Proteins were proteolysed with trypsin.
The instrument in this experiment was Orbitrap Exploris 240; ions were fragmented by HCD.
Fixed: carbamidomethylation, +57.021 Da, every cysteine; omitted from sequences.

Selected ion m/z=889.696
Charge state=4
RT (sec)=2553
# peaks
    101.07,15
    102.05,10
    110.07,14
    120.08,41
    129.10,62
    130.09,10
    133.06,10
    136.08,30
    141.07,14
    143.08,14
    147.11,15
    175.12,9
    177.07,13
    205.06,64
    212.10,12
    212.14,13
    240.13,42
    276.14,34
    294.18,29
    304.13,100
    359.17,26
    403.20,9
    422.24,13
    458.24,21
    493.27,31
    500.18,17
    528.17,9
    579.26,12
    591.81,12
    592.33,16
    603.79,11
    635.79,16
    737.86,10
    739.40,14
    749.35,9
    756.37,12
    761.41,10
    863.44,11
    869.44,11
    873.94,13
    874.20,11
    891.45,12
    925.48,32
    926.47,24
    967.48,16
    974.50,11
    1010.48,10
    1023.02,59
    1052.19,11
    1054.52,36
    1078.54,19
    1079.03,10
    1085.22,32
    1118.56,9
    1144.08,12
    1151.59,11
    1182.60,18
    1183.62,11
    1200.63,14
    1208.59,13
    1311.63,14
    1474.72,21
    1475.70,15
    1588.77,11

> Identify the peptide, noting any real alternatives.
1. M[+15.9949]GVVECAKHELLQPFNVLYEKEGEFVAQFK [high, 99%]

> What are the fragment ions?
147.11: y1; 294.18: y2; 422.24: y3; 493.27: y4; 739.40: y6; 925.48: y8; 1054.52: y9; 1182.60: y10; 591.81: y10^2; 1311.63: y11; 1474.72: y12; 737.86: y12^2; 974.50: y16^2; 1023.02: y17^2; 205.06: b2; 304.13: b3; 403.20: b4; 579.26: b10^2; 635.79: b11^2; 756.37: b13^2; 129.10: y1-H2O; 130.09: y1-NH3; 1078.54: y18-NH3^2; 141.07: b2-CH4SO; 240.13: b3-CH4SO; 177.07: a2; 276.14: a3; 359.17: internal PFN; 458.24: internal PFNV; 101.07: immonium Q; 102.05: immonium E; 110.07: immonium H; 120.08: immonium F; 136.08: immonium Y

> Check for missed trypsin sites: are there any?
Cleavage was missed after K8 and K21, for a total of 2.

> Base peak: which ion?
At m/z 304.13 the ion is b3, which denotes the first 3 residues (MGV), charge 1+.